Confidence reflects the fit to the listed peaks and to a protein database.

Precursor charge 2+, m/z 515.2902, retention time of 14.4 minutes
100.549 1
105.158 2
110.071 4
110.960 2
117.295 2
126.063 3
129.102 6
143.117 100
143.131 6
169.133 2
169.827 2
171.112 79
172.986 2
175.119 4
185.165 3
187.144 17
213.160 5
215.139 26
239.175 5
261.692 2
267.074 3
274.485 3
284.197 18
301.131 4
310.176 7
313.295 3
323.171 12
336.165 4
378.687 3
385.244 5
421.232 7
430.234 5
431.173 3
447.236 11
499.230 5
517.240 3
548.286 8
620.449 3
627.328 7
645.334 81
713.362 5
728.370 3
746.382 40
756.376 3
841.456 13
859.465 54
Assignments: imm. H at 110.071 | y(1)-H2O at 129.102 | a(2) at 143.117 | b(2) at 171.112 | int VL-CO at 185.165 | int LT-CO at 187.144 | int VL at 213.160 | int LT at 215.139 | b(3) at 284.197 | int HY at 301.131 | y(2) at 310.176 | y(5)^2 at 323.171 | int PTH at 336.165 | b(4) at 385.244 | y(7)-H2O^2 at 421.232 | y(7)^2 at 430.234 | y(3) at 447.236 | int PTHY at 499.230 | y(4) at 548.286 | y(5)-H2O at 627.328 | y(5) at 645.334 | y(6)-H2O at 728.370 | y(6) at 746.382 | y(7)-H2O at 841.456 | y(7) at 859.465
Best match: AVLTPTHYK - very strong
Modifications: none
Molecular formula: C48H76N12O13
Mass error: +0.4 ppm
Matched intensity: 89%
Backbone bonds with an ion: 6 of 8
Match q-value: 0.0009
Observed mass: 1028.566 Da

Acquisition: The sample was obtained from Xenopus laevis. Conditions of this sample: material: egg extract replicating chromatin; fraction: band 06. Cleavage enzyme: trypsin. Spectrometer: Orbitrap Fusion Lumos.